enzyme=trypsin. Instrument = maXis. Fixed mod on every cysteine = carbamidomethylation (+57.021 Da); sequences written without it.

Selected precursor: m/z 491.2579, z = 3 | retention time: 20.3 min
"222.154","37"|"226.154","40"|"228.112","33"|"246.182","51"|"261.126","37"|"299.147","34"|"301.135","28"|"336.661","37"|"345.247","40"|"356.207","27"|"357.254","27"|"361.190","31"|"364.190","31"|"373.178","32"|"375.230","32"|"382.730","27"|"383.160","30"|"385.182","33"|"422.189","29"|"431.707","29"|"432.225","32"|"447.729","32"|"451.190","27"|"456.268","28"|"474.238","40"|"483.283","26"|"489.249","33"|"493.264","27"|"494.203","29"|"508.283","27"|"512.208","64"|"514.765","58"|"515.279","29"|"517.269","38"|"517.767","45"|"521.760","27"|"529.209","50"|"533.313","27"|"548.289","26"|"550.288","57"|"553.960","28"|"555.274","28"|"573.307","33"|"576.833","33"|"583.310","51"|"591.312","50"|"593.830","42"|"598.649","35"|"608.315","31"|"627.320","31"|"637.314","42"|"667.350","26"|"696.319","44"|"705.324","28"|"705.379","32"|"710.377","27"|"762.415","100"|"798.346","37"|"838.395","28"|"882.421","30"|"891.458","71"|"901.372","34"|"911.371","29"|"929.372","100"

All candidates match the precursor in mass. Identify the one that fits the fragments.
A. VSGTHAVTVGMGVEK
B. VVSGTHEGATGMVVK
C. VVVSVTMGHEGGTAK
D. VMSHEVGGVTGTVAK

Option B: VVSGTHEGATGMVVK.

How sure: 99%
Interpreted peaks: 246.182 y2; 345.247 y3; 514.765 y10++; 533.313 y5; 637.314 y13++; 762.415 y8; 838.395 b9; 891.458 y9